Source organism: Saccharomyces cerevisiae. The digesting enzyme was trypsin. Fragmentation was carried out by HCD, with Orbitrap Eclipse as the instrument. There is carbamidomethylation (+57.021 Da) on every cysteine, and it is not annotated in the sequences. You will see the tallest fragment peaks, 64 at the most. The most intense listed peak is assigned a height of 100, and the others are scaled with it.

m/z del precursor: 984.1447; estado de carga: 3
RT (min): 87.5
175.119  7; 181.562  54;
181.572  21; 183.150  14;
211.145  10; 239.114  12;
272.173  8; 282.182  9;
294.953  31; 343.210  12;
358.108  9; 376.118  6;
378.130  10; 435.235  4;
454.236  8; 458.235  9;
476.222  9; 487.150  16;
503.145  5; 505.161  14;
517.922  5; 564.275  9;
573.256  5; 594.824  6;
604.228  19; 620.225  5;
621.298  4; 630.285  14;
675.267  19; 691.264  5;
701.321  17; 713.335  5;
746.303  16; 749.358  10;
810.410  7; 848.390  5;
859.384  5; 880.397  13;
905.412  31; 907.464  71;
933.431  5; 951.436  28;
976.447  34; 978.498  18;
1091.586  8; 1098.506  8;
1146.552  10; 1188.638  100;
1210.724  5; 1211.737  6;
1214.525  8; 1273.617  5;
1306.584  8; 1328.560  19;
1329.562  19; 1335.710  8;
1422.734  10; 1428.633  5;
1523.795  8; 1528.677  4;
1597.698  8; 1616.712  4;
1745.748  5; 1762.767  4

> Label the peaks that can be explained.
175.119: y1, 564.275: y5, 810.410: y7, 907.464: y8, 454.236: y8++, 978.498: y9, 1091.586: y10, 1188.638: y11, 594.824: y11++, 1335.710: y12, 1422.734: y13, 1523.795: y14, 239.114: b2, 435.235: b4, 621.298: b6, 749.358: b7, 880.397: b8, 951.436: b9, 476.222: b9++, 1098.506: b10, 1328.560: b12, 1528.677: b14, 1762.767: b16, 933.431: b9-H2O, 1597.698: b15-H2O, 1745.748: b16-NH3, 183.150: internal PL-CO, 211.145: internal PL, 282.182: internal PLA, 378.130: internal FDD, 1329.562: b12 M+1

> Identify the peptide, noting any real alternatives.
HTPVADQMAFDDVTSFPLAPFVSQSSR, 99%

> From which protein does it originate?
Ferulic acid decarboxylase 1 (FDC1, Q03034), residues 425 to 451.